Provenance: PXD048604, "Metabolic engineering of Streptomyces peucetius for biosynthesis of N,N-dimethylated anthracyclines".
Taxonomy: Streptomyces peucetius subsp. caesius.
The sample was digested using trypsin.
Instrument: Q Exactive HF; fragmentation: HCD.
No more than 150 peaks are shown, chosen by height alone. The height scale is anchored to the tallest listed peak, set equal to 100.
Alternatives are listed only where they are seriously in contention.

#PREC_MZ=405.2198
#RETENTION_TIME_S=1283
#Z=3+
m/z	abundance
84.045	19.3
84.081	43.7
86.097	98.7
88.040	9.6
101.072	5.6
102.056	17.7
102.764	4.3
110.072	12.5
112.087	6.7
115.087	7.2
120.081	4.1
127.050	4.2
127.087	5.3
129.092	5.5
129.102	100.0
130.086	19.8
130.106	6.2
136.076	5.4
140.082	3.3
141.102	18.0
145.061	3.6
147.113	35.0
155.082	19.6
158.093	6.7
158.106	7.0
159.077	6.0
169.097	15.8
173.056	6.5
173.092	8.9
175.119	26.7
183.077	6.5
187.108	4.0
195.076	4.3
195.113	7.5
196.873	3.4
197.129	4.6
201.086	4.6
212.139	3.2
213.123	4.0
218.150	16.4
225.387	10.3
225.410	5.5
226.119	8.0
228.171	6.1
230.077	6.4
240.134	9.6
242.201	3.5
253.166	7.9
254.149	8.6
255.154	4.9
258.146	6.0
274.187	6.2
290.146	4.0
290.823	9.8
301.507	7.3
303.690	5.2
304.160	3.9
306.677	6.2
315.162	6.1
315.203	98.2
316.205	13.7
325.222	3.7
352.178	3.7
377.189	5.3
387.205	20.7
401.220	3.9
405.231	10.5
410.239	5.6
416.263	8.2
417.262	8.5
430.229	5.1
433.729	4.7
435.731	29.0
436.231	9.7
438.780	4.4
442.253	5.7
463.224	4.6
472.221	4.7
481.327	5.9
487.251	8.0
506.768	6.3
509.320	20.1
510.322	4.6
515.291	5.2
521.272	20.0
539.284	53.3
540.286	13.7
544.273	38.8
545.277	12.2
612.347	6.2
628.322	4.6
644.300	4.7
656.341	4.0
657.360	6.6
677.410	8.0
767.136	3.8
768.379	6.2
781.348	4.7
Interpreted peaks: 147.113 = y1 | 218.150 = y2 | 315.203 = y3 | 158.106 = y3 2+ | 430.229 = y4 | 487.251 = y5 | 544.273 = y6 | 657.360 = y7 | 201.086 = b2 | 129.102 = y1-H2O | 130.086 = y1-NH3 | 183.077 = b2-H2O | 410.239 = b4-H2O | 539.284 = b5-H2O | 102.056 = a1 | 173.092 = a2 | 230.077 = GGD internal | 84.045 = immonium E-H2O | 84.081 = immonium K-NH3 | 86.097 = immonium L/I | 88.040 = immonium D | 130.106 = y1-H2O iso1 | 316.205 = y3 iso1 | 540.286 = b5-H2O iso1 | 545.277 = y6 iso1
Rank 1: EAVKELGGDPAK, probability 0.99
Modified residues: none | Matched intensity: 54% | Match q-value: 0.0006 | Protein: Aconitate hydratase (acnA, A0ABY6IE04) | Position in protein: 105-116 | Precursor neutral mass: 1212.638 Da